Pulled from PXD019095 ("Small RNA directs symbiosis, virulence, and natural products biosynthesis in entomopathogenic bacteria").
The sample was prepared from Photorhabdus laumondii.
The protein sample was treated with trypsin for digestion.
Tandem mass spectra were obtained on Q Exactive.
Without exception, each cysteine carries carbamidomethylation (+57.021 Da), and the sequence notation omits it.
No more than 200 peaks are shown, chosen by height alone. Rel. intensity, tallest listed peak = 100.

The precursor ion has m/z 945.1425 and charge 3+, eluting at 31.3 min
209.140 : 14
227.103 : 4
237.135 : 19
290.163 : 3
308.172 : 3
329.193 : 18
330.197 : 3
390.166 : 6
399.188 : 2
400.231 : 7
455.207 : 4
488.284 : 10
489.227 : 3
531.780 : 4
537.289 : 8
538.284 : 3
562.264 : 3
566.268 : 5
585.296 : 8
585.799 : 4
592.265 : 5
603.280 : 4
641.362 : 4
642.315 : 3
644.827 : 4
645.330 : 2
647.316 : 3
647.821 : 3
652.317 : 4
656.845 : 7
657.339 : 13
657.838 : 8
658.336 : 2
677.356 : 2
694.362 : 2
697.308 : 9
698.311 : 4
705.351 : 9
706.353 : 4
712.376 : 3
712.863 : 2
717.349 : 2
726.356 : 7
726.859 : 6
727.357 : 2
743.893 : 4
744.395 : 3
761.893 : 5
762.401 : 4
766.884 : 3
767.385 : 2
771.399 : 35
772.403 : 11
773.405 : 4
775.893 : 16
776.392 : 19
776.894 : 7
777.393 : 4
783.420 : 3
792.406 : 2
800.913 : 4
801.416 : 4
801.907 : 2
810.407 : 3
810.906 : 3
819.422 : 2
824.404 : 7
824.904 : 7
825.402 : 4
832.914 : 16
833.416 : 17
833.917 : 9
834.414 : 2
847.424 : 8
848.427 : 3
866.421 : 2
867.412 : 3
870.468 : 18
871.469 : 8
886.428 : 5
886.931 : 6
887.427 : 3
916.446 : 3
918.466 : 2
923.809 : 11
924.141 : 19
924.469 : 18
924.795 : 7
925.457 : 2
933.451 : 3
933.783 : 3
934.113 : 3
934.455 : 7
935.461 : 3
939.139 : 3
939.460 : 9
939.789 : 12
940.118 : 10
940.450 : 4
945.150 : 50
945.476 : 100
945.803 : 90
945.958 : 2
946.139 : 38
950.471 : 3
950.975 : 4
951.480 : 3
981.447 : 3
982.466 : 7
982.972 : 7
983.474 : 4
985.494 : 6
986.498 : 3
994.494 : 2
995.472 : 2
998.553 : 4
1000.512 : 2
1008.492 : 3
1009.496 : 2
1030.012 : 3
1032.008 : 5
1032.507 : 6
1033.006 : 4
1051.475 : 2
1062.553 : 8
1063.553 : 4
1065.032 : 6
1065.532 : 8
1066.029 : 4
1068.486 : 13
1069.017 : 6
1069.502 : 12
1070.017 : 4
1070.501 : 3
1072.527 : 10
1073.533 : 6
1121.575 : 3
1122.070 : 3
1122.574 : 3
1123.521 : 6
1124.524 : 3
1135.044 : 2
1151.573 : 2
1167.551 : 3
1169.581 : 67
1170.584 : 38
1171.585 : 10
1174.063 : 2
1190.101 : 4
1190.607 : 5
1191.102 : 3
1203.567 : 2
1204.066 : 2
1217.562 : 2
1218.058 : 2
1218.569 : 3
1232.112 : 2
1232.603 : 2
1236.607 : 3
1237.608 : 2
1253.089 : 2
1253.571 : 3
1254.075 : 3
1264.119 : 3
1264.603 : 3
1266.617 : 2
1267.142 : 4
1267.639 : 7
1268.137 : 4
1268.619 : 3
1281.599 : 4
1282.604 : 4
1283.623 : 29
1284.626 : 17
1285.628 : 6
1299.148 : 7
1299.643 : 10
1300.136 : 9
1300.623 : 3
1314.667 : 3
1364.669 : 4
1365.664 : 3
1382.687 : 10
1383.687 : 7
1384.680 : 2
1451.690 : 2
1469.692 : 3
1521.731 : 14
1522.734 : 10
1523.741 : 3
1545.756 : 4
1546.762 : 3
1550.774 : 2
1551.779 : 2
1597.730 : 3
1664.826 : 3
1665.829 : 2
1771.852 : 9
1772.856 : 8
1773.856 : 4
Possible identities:
- HVAM[+15.9949]HIAASKPEYVNPSDVPADVVDR (fairly high)
Modifications: oxidation on M4 | Formula: C123H193N35O40S | Theoretical neutral mass: 2832.3865 Da | Precursor error: +6.8 ppm | Bonds covered: 18 of 25 | Organism: Photorhabdus laumondii
Fragment matches: y11 1169.581, y11 iso1 1170.584, y7 771.399, y12 1283.623, p-CH4SO^3 iso1 924.141, b7 776.392, b2 237.135, y8 870.468, p-CH4SO^3 iso2 924.469, y12 iso1 1284.626, b15^2 iso1 833.416, b14^2 775.893, b15^2 832.914, a2 209.140, p-NH3^3 iso1 939.789, p-CH4SO^3 923.809, y7 iso1 772.403, y11 iso2 1171.585, y24^2 iso1 1299.643, y13 1382.687, y10 1072.527, p-NH3^3 iso2 940.118, y4 488.284, y24^2 iso2 1300.136, b6 705.351, p-NH3^3 939.460, b15^2 iso2 833.917, y16 1771.852, b8 847.424, y16 iso1 1772.856, b10 1062.553, y11^2 585.296, y20^2 iso1 1065.532, y8 iso1 871.469, b15-NH3^2 iso1 824.904, y13 iso1 1383.687, y24-CH4SO^2 iso1 1267.639, y24^2 1299.148, b15-NH3^2 824.404, b13^2 726.356, b18^2 iso1 982.972, b18^2 982.466, p-CH4SO^3 iso3 924.795, b9 934.455, int(PEY) 390.166, b13^2 iso1 726.859, y9 985.494, b19^2 iso1 1032.507, y20^2 1065.032, y16^2 iso1 886.931, y10 iso1 1073.533, y12 iso2 1285.628, y16^2 886.428, y22^2 iso1 1190.607, b19^2 1032.008, b5 592.265, b4 455.207, y13-H2O 1364.669, y24-CH4SO^2 iso2 1268.137, b18^2 iso2 983.474, b10 iso1 1063.553, b19^2 iso2 1033.006, b6 iso1 706.353, b12^2 644.827, y20^2 iso2 1066.029, y11^2 iso1 585.799, int(PE) 227.103, y7 iso2 773.405, b7 iso1 777.393, p-NH3^3 iso3 940.450, y14 1545.756, y16 iso2 1773.856, b15-NH3^2 iso2 825.402, y17^2 iso1 950.975, y24-CH4SO^2 1267.142, b10-CH4SO 998.553, int(PEYVN) 603.280, y22^2 1190.101, b10^2 531.780, b6-CH4SO 641.362, y17^2 iso2 951.480, b8 iso1 848.427, y22^2 iso2 1191.102, y13-H2O iso1 1365.664, y17^2 950.471, p-H2O^3 939.139, b8-CH4SO 783.420, b9-H2O 916.446, b3 308.172, y21^2 iso1 1122.070, y21^2 1121.575, y24^2 iso3 1300.623, b3-H2O 290.163, b24-NH3^2 iso1 1264.603, int(PEYV) 489.227, b9 iso1 935.461, y21^2 iso2 1122.574, y14 iso1 1546.762, y16^2 iso2 887.427, y9 iso1 986.498, y24-CH4SO^2 iso3 1268.619, b15 1664.826, b14-H2O^2 766.884, b24-NH3^2 1264.119, y12^2 642.315, y11-H2O 1151.573, int(PSDV) 399.188, a6 677.356, b14-H2O^2 iso1 767.385, y13 iso2 1384.680, b14 1550.774, a8 819.422, b12^2 iso1 645.330, b13^2 iso2 727.357, b15^2 iso3 834.414, b15 iso1 1665.829, y24^3 866.421, b13-H2O^2 717.349, b14 iso1 1551.779